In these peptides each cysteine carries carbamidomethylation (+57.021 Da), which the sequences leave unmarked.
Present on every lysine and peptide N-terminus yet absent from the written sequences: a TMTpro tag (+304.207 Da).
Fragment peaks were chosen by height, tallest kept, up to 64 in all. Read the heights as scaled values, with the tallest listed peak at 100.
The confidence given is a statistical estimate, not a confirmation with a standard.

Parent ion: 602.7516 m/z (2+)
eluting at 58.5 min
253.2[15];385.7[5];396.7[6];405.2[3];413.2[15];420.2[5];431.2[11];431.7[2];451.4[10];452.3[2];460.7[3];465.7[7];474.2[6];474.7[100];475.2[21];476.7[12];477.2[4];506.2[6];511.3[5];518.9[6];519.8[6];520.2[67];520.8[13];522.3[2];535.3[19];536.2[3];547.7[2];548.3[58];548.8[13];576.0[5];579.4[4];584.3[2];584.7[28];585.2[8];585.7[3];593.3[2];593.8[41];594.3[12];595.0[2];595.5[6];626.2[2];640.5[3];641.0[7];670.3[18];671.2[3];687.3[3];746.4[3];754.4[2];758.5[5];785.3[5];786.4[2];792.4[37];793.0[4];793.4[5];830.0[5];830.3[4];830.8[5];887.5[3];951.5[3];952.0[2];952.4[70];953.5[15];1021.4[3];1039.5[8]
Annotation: {"253.2": "y2", "413.2": "y3", "420.2": "b1", "535.3": "b2", "536.2": "b2+i", "593.8": "p-18(2+)", "670.3": "y5", "671.2": "y5+i", "785.3": "y6", "786.4": "y6+i", "792.4": "b4", "952.4": "b5", "953.5": "b5+i", "1021.4": "b6-18", "1039.5": "b6"}
ID: DDPCCSF
Match confidence: 98%
Close rivals: nothing close
Elemental formula: C43[13C]7H74N10[15N]2O18S2 | Theoretical neutral mass: 1203.4861 Da | Share of listed intensity explained: 34% | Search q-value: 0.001 | Measured neutral mass: 1203.489 Da | Order taken from the database: P3-C4

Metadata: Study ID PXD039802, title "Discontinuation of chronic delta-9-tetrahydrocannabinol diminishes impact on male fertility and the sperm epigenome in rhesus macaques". Organism of origin: Macaca mulatta. The digestion used trypsin. MS used: Orbitrap Fusion. Expect fragment mass errors of up to 0.5 m/z.